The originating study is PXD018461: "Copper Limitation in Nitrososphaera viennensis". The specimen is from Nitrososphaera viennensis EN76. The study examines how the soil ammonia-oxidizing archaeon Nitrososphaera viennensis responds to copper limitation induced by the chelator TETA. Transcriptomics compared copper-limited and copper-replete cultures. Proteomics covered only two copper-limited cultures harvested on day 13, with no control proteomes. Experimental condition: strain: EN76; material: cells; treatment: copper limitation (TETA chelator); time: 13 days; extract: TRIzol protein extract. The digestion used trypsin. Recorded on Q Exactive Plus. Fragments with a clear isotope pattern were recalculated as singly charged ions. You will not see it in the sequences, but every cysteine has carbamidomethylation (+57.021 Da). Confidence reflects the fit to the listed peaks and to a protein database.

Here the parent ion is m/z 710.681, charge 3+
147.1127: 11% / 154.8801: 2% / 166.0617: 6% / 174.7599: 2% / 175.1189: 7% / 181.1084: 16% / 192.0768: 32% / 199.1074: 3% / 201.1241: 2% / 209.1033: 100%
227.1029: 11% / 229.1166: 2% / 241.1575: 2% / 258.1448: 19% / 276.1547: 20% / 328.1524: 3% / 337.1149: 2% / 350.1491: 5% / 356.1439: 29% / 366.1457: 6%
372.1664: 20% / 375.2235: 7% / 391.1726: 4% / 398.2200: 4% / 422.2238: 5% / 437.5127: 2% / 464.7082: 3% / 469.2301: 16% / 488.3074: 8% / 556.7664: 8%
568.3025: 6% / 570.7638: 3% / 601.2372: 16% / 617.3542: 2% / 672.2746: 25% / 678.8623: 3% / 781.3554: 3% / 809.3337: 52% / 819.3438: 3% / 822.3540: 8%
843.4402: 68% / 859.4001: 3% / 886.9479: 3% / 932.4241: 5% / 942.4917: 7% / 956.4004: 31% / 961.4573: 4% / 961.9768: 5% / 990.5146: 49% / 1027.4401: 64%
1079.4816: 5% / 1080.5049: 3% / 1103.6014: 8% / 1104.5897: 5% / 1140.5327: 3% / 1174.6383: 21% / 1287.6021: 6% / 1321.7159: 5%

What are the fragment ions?
147.1127 is y1; 276.1547 is y2; 375.2235 is y3; 488.3074 is y4; 617.3542 is y5; 843.4402 is y7; 422.2238 is y7 2+; 990.5146 is y8; 1103.6014 is y9; 1174.6383 is y10; 1321.7159 is y11; 961.4573 is y16 2+; 209.1033 is b2; 372.1664 is b3; 672.2746 is b6; 809.3337 is b7; 956.4004 is b8; 1027.4401 is b9; 1140.5327 is b10; 570.7638 is b10 2+; 1287.6021 is b11; 258.1448 is y2-H2O; 181.1084 is a2; 199.1074 is int(PE-CO); 201.1241 is int(VE-CO); 227.1029 is int(PE); 229.1166 is int(VE); 356.1439 is int(PEE); 469.2301 is int(PEEL)

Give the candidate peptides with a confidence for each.
AHYGNEHFAIFPEELVEK
Probability correct: 0.99

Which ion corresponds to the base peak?
You are looking at b2 at m/z 209.1033, which corresponds to the first 2 residues (AH), charge 1+.

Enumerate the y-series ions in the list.
y1, y2, y3, y4, y5, y7, y8, y9, y10, y11 and y16.